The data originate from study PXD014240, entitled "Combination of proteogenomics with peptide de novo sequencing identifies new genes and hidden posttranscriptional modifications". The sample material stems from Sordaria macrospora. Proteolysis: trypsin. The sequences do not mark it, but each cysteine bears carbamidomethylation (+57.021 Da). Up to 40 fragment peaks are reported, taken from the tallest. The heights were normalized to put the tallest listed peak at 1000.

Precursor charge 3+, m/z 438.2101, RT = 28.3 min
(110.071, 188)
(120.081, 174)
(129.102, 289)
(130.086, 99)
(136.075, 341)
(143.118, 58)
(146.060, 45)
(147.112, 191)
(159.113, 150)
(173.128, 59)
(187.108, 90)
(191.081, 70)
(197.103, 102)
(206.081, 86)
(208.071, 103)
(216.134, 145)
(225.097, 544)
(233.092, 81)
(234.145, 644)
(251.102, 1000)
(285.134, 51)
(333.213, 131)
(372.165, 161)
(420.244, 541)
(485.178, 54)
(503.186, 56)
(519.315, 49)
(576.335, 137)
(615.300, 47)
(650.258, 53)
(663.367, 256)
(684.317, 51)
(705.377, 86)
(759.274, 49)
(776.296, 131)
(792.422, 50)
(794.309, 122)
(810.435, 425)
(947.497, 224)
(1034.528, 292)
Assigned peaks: 147.112 y(1); 234.145 y(2); 333.213 y(3); 420.244 y(4); 519.315 y(5); 576.335 y(6); 663.367 y(7); 810.435 y(8); 947.497 y(9); 1034.528 y(10); 503.186 b(4); 650.258 b(5); 794.309 b(7); 129.102 y(1)-H2O; 130.086 y(1)-NH3; 216.134 y(2)-H2O; 792.422 y(8)-H2O; 485.178 b(4)-H2O; 776.296 b(7)-H2O; 251.102 a(2); 159.113 int. VS-CO; 187.108 int. VS; 197.103 int. SH-CO; 225.097 int. SH; 285.134 int. HF; 372.165 int. SHF; 110.071 imm. H; 120.081 imm. F; 136.075 imm. Y
Ranked matches:
#1 DYSHFSGVSVSK, probability 0.99
Modified residues: none
Precursor error: -0.8 ppm
Explained intensity: 90%
Bonds covered: 10 of 11
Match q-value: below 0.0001
Species: Sordaria macrospora
Measured neutral mass: 1311.608 Da